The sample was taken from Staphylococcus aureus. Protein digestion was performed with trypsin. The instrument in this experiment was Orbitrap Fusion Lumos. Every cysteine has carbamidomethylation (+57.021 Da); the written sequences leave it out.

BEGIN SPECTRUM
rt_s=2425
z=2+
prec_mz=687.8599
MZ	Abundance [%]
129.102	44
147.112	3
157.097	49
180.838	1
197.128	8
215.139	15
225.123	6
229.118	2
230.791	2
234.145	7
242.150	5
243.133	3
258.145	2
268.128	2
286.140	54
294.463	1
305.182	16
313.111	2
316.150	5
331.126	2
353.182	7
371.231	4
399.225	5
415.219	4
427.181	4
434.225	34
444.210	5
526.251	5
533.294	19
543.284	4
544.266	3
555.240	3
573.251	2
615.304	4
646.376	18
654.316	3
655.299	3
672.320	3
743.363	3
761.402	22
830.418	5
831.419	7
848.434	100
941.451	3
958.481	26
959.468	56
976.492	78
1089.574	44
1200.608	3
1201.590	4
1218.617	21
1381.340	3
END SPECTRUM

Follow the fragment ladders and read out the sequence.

At charge 2+, a precursor m/z of 687.8599 gives a neutral mass of 1373.705 Da.

y series | from C-terminus | start H2O + H+ (19.018):
y1 147.112: +128.094 = K
y2 234.145: +87.033 = S
y3 305.182: +71.037 = A
y4 434.225: +129.043 = E
y5 533.294: +99.069 = V
y6 646.376: +113.082 = L/I
y7 761.402: +115.026 = D
y8 848.434: +87.032 = S
y9 976.492: +128.058 = Q
y10 1089.574: +113.082 = L/I
y11 1218.617: +129.043 = E
Last y ion to MH+: 156.10 = a mass that would fit R, or G + V

b series from the N-terminal end, starting value H+ (1.007):
b? 157.097: +156.090 = a mass that would fit R, or G + V
b? 286.140: +129.043 = E
b? 399.225: +113.085 = L/I

That gives [156.090]ELQSDLVEASK; these steps do not settle the rest. Any L could be I.

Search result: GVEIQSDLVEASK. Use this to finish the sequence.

156.090 = GV (calculated 156.090)
The peptide's calculated mass is 1373.704 Da.

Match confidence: near certain
Peak identities:
  129.102 a2+
  147.112 y1+
  157.097 b2+
  215.139 EI-CO internal
  225.123 EI-H2O internal
  229.118 VE internal
  234.145 y2+
  242.150 IQ internal
  243.133 EI internal
  258.145 a3+
  268.128 b3-H2O+
  286.140 b3+
  305.182 y3+
  316.150 SDL internal
  331.126 QSD internal
  371.231 a4+
  399.225 b4+
  415.219 SDLV internal
  434.225 y4+
  444.210 IQSD internal
  533.294 y5+
  646.376 y6+
  761.402 y7+
  830.418 y8-H2O+
  848.434 y8+
  958.481 y9-H2O+
  959.468 y9-NH3+
  976.492 y9+
  1089.574 y10+
  1200.608 y11-H2O+
  1201.590 y11-NH3+
  1218.617 y11+